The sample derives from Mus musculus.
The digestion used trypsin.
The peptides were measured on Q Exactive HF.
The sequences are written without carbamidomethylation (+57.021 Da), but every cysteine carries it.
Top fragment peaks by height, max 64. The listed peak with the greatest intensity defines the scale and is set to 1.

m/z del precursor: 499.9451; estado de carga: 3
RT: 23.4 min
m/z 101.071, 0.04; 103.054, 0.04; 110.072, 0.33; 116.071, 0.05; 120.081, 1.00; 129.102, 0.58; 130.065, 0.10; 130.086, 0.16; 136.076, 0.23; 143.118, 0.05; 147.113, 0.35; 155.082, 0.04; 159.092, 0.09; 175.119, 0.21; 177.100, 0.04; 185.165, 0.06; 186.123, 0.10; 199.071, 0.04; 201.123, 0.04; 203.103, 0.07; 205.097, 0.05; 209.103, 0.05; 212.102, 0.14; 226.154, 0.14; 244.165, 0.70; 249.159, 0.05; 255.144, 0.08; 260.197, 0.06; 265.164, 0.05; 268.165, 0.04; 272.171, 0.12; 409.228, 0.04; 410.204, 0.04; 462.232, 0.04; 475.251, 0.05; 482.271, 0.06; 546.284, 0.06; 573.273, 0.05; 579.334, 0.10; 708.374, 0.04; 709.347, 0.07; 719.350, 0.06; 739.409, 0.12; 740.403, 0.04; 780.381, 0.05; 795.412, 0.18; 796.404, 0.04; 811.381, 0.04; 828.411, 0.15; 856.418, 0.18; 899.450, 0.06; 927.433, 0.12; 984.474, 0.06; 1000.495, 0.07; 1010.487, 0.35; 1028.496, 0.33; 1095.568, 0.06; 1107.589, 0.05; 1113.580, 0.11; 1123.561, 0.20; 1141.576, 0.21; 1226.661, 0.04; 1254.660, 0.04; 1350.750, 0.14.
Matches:
1. FGKEWAHATIIPK: very strong
Modifications: none; Formula: C72H108N18O17; Calculated mass: 1496.8140 Da; Mass error: -0.3 ppm; Matched intensity: 62%; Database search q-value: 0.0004; Source protein: Serine/threonine-protein phosphatase 2A 65 kDa regulatory subunit A alpha isoform (Ppp2r1a, Q76MZ3); Position in protein: 473-485; Taxon: Mus musculus; Order not shown by the fragments: K3-E4, W5-A6, H7-T9
Peak identities: 147.113 is y1 | 244.165 is y2 | 1350.750 is y12 | 205.097 is b2 | 462.232 is b4 | 719.350 is b6 | 1028.496 is b9 | 1141.576 is b10 | 1254.660 is b11 | 129.102 is y1-H2O | 130.086 is y1-NH3 | 226.154 is y2-H2O | 1010.487 is b9-H2O | 1123.561 is b10-H2O | 177.100 is a2 | 1000.495 is a9 | 1113.580 is a10 | 1226.661 is a11 | 186.123 is internal GK | 209.103 is internal AH | 110.072 is imm(H) | 120.081 is imm(F) | 159.092 is imm(W)
Probable co-eluting peptide: QADLYISEGLHPR (3+, m/z 500.26): 175.119 is y1 | 272.171 is y2 | 409.228 is y3 | 579.334 is y5 | 708.374 is y6 | 795.412 is y7